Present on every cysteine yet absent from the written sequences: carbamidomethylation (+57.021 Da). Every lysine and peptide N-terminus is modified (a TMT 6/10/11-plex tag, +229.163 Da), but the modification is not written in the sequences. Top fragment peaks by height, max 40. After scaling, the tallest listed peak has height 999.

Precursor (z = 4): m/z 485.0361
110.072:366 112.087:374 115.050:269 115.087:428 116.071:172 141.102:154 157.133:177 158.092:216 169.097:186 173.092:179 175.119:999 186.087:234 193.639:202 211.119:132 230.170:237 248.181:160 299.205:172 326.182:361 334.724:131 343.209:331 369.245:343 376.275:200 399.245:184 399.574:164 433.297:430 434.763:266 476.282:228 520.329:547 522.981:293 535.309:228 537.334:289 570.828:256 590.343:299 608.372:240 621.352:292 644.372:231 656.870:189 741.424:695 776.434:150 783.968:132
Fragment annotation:
ion	m/z
y1	175.119
y3	343.209
y6	644.372
y7	741.424
y10++	535.309
y11++	570.828
y12++	621.352
y13++	656.870
y16++	776.434
b1++	193.639
b6++	399.245
b7++	434.763
b10+++	399.574
y1-NH3	158.092
y3-NH3	326.182
b3-NH3	537.334
b4-NH3	608.372
b8-H2O++	476.282
b10-NH3++	590.343
PA-CO internal	141.102
PA internal	169.097
AT internal	173.092
R-NH3 immonium	112.087
cleaved tag	230.170
Candidates:
1. RPAAATATARPSTLPAR: 99%
Modifications: only the fixed ones
Monoisotopic mass: 1936.1169 Da
Share of listed intensity explained: 62%
Cleavages seen: 9 of 16
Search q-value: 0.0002
Protein match: Microtubule-associated protein 4 (Map4, P27546)
Residues: 726-742
Organism: Mus musculus
Measured neutral mass: 1936.115 Da
Residues whose order the peaks leave open: P2-A4, T8-R10, S12-L14, P15-A16

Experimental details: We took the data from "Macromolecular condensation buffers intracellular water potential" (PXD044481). The sample is from Mus musculus. Experimental condition: material: primary lung fibroblasts; tmt channels: control, hypoosmotic, hyperosmotic, low temperature, high temperature (duplicates) mixed in one run. The peptides come from proteins digested with trypsin. Precursors were fragmented using HCD; instrument: Q Exactive.